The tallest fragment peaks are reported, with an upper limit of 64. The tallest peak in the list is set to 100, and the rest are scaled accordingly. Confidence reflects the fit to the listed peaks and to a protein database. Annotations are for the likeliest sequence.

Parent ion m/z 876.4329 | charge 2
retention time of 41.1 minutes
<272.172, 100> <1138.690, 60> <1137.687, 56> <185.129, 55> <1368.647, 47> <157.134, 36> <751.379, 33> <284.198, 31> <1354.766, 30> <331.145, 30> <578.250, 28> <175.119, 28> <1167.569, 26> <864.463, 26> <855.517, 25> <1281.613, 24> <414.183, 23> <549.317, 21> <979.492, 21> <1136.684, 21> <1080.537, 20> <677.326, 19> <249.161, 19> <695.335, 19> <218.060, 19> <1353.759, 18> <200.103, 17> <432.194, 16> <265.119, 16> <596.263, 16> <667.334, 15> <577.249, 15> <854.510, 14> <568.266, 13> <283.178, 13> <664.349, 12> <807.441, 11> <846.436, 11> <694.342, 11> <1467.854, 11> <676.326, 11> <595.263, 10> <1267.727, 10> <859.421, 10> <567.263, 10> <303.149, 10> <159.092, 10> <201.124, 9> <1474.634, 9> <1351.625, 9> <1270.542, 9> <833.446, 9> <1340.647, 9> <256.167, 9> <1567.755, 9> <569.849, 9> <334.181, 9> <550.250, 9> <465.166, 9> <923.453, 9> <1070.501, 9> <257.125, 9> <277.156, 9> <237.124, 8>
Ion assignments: 175.119 is y1+, 549.317 is y4+, 664.349 is y5+, 751.379 is y6+, 864.463 is y7+, 979.492 is y8+, 1080.537 is y9+, 1167.569 is y10+, 1281.613 is y11+, 1368.647 is y12+, 1567.755 is y14+, 185.129 is b2+, 256.167 is b3+, 1351.625 is y12-NH3+, 157.134 is a2+
Possible sequences: {"AIAQSNSTDISDNLFR": "99%"}
Elemental formula: C73H118N22O28
Calculated mass: 1750.8486 Da
Precursor error: +1.5 ppm
Intensity explained: 30%
Bonds covered: 12 of 15
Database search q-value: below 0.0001
Observed mass: 1750.851 Da
Order not fixed by the main ion series: A1-I2, N13-F15

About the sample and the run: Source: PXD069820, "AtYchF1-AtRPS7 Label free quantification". The sample is from Arabidopsis thaliana. Conditions of this sample: material: whole seedlings; time: 11 days old. Digestion protease: trypsin. How were the spectra acquired? On Orbitrap Fusion Lumos, using HCD.